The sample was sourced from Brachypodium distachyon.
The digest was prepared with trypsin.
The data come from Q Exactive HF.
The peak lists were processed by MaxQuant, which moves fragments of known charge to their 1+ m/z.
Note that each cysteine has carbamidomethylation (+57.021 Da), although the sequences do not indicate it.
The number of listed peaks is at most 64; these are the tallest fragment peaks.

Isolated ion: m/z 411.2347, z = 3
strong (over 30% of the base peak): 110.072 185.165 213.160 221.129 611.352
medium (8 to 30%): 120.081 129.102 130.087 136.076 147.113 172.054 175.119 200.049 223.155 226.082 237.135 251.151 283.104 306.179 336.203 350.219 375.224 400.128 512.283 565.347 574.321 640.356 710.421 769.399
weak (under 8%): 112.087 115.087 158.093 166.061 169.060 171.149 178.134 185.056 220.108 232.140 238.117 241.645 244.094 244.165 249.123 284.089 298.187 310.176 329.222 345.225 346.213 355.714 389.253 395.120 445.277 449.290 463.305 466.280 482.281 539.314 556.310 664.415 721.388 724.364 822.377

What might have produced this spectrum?
#1 HILVETGHIGR (0.98)

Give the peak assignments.
- Imm-H, 110.072
- b2, 251.151
- a2, 223.155
- y1, 175.119
- y7, 769.399
- y6, 640.356
- y3, 345.225
- y2, 232.140
- y1-NH3, 158.093
- y5, 539.314
- y4^2+, 241.645
- b4, 463.305
- Imm-R-NH3, 112.087
- y4, 482.281

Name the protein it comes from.
polyribonucleotide nucleotidyltransferase (LOC100824934, I1H3D7), residues 98 to 108.

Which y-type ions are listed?
y1, y2, y3, y4, y5, y6 and y7.